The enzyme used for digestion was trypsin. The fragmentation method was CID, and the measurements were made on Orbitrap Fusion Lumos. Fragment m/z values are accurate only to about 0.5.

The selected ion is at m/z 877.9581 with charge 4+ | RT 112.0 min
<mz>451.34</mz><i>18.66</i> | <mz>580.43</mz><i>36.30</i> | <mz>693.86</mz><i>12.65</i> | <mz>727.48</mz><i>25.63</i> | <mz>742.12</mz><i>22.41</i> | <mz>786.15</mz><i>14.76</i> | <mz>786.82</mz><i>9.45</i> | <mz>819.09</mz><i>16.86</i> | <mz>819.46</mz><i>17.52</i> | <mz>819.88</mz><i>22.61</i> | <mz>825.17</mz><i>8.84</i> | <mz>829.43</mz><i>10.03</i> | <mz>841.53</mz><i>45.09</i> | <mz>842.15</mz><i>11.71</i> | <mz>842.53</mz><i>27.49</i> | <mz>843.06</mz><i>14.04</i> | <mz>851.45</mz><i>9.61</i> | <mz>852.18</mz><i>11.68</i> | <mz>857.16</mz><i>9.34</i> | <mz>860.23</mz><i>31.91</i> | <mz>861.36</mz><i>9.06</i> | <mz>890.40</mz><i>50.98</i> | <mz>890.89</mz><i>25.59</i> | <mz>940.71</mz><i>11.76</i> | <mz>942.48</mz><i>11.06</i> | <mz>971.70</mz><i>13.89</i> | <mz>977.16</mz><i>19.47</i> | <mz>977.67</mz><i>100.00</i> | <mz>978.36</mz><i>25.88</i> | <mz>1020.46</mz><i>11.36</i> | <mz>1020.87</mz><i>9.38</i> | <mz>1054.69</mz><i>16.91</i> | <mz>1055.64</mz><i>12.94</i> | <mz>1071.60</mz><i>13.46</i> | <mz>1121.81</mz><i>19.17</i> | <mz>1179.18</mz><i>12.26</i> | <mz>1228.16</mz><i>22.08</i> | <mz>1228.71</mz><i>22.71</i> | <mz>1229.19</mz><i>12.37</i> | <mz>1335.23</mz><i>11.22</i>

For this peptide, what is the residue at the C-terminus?
Lysine (K)

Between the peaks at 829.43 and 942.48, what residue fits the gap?
Observed 113.05, residue mass 113.08, matched to leucine or isoleucine (L/I).

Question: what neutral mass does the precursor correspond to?
First m/z − 1.00728, then × 4: 3507.803 Da.

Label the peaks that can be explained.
{"y1": 451.34, "y2": 580.43, "y3": 727.48, "y4": 841.53, "y5": 940.71, "y6": 1054.69, "b4": 829.43, "b5": 942.48, "b6": 1071.60, "b15++": 1228.16, "y6 13C": 1055.64}

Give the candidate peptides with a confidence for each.
- [+304.2071]-DYVFIEFC[+57.0215]VEDSK[+304.2071]DVNVNFEK[+304.2071]	high, 99%